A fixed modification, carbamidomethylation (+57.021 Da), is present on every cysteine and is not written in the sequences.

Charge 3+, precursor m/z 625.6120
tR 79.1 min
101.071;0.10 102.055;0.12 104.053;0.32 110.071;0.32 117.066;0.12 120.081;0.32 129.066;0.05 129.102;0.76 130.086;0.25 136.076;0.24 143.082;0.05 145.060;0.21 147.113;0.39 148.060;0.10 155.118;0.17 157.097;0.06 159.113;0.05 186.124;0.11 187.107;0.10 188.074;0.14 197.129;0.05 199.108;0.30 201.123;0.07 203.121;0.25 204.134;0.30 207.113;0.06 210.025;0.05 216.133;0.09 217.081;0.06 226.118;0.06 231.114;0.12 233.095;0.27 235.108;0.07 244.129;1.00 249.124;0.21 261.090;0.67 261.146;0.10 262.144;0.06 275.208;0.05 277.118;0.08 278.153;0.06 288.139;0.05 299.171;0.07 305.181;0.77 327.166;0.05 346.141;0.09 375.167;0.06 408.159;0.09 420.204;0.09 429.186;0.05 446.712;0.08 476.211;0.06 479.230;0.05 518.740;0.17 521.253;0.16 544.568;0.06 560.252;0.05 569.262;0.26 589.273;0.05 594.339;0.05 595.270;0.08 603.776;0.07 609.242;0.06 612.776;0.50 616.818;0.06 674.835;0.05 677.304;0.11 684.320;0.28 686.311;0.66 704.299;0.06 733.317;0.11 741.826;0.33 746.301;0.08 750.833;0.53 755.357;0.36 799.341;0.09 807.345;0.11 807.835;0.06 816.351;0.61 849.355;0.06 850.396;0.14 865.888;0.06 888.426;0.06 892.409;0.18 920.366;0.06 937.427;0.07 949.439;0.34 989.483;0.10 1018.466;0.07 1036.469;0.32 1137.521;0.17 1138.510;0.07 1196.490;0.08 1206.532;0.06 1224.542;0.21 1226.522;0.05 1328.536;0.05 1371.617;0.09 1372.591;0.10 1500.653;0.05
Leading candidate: SGVMEFSTSGHAYTDTGK (0.99)
Modified residues: none; Molecular formula: C79H119N21O30S; Precursor mass error: -0.6 ppm; Bond coverage: 16 of 17; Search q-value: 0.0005; Species: Homo sapiens; Precursor neutral mass: 1873.814 Da; Cleavage: one end was not made by the enzyme; Residues whose order the peaks leave open: S1-G2
Interpreted peaks:
147.113,y1
204.134,y2
305.181,y3
420.204,y4
521.253,y5
684.320,y6
755.357,y7
892.409,y8
446.712,y8++
949.439,y9
1036.469,y10
518.740,y10++
1137.521,y11
569.262,y11++
1224.542,y12
612.776,y12++
1371.617,y13
686.311,y13++
1500.653,y14
750.833,y14++
816.351,y15++
544.568,y15+++
865.888,y16++
145.060,b2
244.129,b3
375.167,b4
129.102,y1-H2O
130.086,y1-NH3
186.124,y2-H2O
187.107,y2-NH3
1018.466,y10-H2O
560.252,y11-H2O++
1206.532,y12-H2O
603.776,y12-H2O++
677.304,y13-H2O++
741.826,y14-H2O++
807.345,y15-H2O++
807.835,y15-NH3++
226.118,b3-H2O
117.066,a2
216.133,a3
157.097,GV internal
203.121,VM-CO internal
207.113,FS-CO internal
217.081,TD internal
231.114,VM internal
233.095,ME-CO internal
235.108,FS internal
249.124,EF-CO internal
261.090,ME internal
277.118,EF internal
288.139,GVM internal
408.159,MEF internal
429.186,GHAY internal
102.055,Imm-E
104.053,Imm-M
110.071,Imm-H
120.081,Imm-F
136.076,Imm-Y

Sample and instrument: Material from Homo sapiens was analysed. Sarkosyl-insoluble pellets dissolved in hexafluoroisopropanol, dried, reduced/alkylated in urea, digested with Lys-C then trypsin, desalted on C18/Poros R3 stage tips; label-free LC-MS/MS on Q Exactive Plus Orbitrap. Recorded for this sample: material: brain; extract: sarkosyl-insoluble fraction; clinical group: Parkinson's disease; method: label-free LC-MS/MS, Q Exactive Plus. Proteolysis was carried out with trypsin. MS/MS fragmentation: HCD.